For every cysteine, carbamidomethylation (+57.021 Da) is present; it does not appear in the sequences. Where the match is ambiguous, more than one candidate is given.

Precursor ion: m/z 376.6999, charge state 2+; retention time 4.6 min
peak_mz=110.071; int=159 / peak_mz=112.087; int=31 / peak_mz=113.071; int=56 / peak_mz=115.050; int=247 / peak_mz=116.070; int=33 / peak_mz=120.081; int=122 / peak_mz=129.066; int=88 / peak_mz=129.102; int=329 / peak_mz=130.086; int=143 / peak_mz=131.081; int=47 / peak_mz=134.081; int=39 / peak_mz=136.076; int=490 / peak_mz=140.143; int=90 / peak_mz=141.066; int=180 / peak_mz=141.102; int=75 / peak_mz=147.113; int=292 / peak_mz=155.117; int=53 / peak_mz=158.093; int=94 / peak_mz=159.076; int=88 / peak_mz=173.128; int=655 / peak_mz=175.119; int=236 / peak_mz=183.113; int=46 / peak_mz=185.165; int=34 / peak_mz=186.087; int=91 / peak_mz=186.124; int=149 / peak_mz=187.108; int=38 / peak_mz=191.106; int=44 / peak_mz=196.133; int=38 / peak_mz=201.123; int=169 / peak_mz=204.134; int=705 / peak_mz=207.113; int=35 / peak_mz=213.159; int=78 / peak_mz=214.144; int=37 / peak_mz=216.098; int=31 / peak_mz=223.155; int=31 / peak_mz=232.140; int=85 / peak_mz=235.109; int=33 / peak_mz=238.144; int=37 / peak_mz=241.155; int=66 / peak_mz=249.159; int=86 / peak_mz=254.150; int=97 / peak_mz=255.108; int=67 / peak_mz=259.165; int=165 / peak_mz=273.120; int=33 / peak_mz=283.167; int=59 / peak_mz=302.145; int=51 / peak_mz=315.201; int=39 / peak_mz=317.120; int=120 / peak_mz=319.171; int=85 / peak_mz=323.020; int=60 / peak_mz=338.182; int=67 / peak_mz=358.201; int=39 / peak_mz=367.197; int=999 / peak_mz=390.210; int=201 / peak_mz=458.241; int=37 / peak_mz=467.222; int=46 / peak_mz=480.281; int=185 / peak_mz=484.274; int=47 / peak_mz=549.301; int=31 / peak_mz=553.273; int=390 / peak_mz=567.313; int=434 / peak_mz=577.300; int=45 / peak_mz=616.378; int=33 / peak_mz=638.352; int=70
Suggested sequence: GGASIYGK
Probability: 99%
Other candidates: none close
Modified residues: none
Intensity explained: 65%
Organism: Mus musculus
Precursor neutral mass: 751.385 Da
Marked peaks: 115.050 is b2 | 129.066 is internal GA | 129.102 is y1-H2O | 130.086 is y1-NH3 | 131.081 is internal AS-CO | 136.076 is immonium Y | 141.066 is internal AS-H2O | 147.113 is y1 | 158.093 is a3 | 159.076 is internal AS | 173.128 is internal SI-CO | 183.113 is internal SI-H2O | 186.087 is b3 | 186.124 is y2-H2O | 187.108 is y2-NH3 | 201.123 is internal SI | 204.134 is y2 | 216.098 is internal GAS | 255.108 is b4-H2O | 273.120 is b4 | 367.197 is y3 | 480.281 is y4 | 549.301 is y5-H2O | 567.313 is y5 | 638.352 is y6

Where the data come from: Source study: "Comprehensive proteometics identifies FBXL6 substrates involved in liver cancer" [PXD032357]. The sample was sourced from Mus musculus. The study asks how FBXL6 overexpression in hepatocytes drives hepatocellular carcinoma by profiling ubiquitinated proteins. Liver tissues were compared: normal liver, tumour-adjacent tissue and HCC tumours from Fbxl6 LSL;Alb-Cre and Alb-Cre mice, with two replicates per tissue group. The protein sample was treated with trypsin for digestion. Which instrument and fragmentation? Orbitrap Fusion and HCD.